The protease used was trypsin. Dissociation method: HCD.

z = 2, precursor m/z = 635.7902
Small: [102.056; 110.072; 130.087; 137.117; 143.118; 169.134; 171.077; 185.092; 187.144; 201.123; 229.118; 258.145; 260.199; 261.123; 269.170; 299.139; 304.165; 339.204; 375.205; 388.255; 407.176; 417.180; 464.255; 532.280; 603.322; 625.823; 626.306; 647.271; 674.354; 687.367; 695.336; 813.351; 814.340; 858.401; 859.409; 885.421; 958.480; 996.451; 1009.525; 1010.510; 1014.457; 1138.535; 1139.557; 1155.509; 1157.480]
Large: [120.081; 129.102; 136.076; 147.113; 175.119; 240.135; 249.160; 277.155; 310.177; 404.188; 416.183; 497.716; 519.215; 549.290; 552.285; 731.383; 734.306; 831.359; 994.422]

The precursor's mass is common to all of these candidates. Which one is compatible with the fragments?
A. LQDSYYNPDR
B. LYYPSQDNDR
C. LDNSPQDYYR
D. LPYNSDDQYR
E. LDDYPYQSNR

The answer is B, LYYPSQDNDR. The b and y ion matches total 2 for A, 11 for B, 3 for C, 2 for D and 3 for E.

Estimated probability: 99%
Interpreted peaks: y(7) (831.359); imm(Y) (136.076); a(2) (249.160); b(2) (277.155); y(7)^2+ (416.183); y(3) (404.188); y(8) (994.422); y(6) (734.306); y(8)^2+ (497.716); y(4) (519.215); y(1) (175.119); y(5) (647.271); PS internal (185.092); y(9) (1157.480); YP internal (261.123); y(7)-18 (813.351); y(7)-18^2+ (407.176)